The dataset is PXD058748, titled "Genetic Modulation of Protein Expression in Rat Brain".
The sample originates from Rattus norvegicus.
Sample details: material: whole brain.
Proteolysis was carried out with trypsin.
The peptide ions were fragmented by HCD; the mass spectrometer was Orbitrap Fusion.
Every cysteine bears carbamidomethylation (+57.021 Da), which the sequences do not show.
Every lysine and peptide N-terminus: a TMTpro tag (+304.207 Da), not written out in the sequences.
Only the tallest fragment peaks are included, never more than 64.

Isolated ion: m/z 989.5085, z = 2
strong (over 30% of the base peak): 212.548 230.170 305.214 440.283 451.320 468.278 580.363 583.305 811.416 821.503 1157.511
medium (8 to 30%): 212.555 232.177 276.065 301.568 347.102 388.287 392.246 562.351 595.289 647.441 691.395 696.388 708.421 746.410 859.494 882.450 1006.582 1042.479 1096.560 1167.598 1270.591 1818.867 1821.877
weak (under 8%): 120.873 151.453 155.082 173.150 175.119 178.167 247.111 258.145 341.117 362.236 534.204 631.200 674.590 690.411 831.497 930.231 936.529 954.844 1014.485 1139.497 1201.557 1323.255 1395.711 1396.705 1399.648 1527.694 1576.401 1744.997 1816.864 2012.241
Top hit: YDLDACDIQEK
Conf.: 99%
PTMs: only the fixed ones | Formula: C73[13C]14H138N16[15N]4O29S | Calculated monoisotopic mass: 1977.0010 Da | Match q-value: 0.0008 | Source protein: Cyclin-G-associated kinase (Gak, P97874) | Location: 684-694 | Species: Rattus norvegicus | Stretches of unproven order: none
Annotation: 583.31 b2; 451.32 y1; 811.42 b4; 1157.51 b7; 305.21 intact tag; 580.36 y2; 468.28 b1; 821.50 y4; 440.28 a1; 708.42 y3; 691.40 y3-17; 1167.60 y7; 696.39 b3; 882.45 b5; 1270.59 b8; 1096.56 y6; 1042.48 b6; 347.10 int. DAC; 276.07 int. CD; 562.35 y2-18; 690.41 y3-18; 1527.69 b10; 936.53 y5; 1139.50 b7-18; 1396.71 y9 iso1; 1014.49 a6; 1395.71 y9